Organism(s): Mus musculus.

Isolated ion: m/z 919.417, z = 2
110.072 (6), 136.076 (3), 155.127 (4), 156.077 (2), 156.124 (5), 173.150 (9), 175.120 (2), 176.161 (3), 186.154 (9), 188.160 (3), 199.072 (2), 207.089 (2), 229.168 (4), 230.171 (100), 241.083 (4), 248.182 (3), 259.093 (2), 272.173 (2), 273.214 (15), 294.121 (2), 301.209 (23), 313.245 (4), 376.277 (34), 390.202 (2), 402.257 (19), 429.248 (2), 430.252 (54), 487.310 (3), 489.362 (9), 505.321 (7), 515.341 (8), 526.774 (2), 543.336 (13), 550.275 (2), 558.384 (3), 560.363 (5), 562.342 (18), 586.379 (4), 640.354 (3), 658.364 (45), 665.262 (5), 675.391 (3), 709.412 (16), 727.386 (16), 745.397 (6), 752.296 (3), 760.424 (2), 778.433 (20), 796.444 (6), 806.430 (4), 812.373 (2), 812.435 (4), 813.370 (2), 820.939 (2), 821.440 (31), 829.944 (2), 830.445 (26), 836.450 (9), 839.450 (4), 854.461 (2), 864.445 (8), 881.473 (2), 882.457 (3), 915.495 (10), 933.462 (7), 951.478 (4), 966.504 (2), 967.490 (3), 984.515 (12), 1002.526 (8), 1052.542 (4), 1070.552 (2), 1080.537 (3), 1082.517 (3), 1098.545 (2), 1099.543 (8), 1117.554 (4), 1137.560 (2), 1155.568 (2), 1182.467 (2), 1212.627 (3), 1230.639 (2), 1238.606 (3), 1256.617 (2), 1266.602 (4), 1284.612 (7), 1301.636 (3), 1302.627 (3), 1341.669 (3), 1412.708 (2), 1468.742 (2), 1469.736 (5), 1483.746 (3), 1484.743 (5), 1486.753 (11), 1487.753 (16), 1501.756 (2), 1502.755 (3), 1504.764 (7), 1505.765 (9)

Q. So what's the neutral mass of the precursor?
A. 1836.819 Da, which is the difference m/z − 1.00728 multiplied by 2.

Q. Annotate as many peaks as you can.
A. y1 +K[TMT6plex] (376.277), y2 +E (505.321), y3 +G (562.342), y4 +F (709.412), b1 +[TMT6plex]-A (301.209), b2 +E (430.252), b3 +I (543.336), b4 +D (658.364), y2-H2O (487.310), y5-H3PO4 (778.433), y6-H3PO4 (915.495), b4-H2O (640.354), b5-H3PO4 (727.386), b6-H3PO4 (864.445), a1 (273.214), a2 (402.257), a3 (515.341), immonium H (110.072), tag ion (230.171)

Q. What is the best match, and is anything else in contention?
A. [TMT6plex]-AEIDS[Phospho]HS[Phospho]FGEK[TMT6plex]
Chance of being right: 0.99
Next best: n/a

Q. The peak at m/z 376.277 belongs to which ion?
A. That peak, m/z 376.277, is y1: the last residue (K), charge 1+.